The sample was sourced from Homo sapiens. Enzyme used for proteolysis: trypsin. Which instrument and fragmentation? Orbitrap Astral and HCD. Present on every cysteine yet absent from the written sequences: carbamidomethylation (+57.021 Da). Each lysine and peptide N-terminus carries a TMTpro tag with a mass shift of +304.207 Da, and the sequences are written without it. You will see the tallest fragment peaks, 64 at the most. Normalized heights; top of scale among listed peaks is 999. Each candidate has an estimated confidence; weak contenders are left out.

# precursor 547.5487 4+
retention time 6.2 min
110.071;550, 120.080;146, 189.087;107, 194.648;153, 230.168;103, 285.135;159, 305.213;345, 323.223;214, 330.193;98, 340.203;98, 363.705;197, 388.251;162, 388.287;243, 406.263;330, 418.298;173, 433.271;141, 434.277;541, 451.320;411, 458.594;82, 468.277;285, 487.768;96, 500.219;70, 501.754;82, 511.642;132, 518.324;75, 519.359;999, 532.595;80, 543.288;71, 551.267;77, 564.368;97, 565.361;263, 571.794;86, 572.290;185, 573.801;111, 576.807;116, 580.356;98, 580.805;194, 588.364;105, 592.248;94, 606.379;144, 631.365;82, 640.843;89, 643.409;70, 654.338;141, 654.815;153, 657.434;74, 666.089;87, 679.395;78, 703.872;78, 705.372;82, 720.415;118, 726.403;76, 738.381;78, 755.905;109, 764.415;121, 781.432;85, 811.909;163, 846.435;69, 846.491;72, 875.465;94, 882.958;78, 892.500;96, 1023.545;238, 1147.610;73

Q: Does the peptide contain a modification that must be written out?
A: Nope.

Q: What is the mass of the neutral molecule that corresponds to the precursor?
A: With 1.00728 as the proton mass, (m/z − 1.00728) × 4 = 2186.166 Da.

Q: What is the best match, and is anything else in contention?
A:
  TLSNATMHFVSENK (confidence 0.99)

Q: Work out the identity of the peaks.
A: 110.071: immonium H, 120.080: immonium F, 305.213: tag ion, 406.263: b1+, 451.320: y1+, 543.288: p-NH3++++, 565.361: y2+, 571.794: b8-H2O++, 572.290: b8-NH3++, 580.805: b8++, 588.364: b3-H2O+, 606.379: b3+, 654.338: b9++, 703.872: b10++, 720.415: b4+, 738.381: b11-H2O++, 764.415: y4-NH3+, 781.432: y4+, 811.909: b12++, 875.465: b6-NH3+, 882.958: y13-NH3++, 892.500: b6+, 1023.545: b7+, 1147.610: y7-NH3+

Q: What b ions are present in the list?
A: b1, b3, b4, b6, b7, b8, b9, b10 and b12.

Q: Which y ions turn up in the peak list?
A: y1, y2 and y4.

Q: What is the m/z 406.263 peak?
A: Identity of m/z 406.263: b1+ - the first residue (T), charge 1+.

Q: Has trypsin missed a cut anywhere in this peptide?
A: Missed cleavages: none.